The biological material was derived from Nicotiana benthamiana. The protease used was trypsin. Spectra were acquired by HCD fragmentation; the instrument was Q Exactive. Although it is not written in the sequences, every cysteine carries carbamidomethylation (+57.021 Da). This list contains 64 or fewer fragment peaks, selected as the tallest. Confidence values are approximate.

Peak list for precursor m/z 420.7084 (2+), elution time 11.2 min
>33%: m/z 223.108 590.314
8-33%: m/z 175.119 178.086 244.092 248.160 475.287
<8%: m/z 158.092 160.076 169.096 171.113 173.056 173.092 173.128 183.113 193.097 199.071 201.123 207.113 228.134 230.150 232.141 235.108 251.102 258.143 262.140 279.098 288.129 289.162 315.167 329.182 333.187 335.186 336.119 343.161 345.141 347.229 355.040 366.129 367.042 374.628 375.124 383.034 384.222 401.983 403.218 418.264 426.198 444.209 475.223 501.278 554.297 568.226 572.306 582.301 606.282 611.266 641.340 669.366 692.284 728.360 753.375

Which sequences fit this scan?
SYDGAVTK
Confidence in the match: 0.99

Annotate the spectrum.
171.11 is int(AV), 173.06 is int(DG), 201.12 is y4-NH3++, 223.11 is a2, 228.13 is int(GAV), 230.15 is y2-H2O, 244.09 is int(DGA), 248.16 is y2, 251.10 is b2, 279.10 is int(YD), 329.18 is int(GAVT), 336.12 is int(YDG), 343.16 is int(DGAV), 347.23 is y3, 366.13 is b3, 418.26 is y4, 475.29 is y5, 572.31 is y6-H2O, 590.31 is y6, 753.38 is y7

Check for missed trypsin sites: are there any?
No.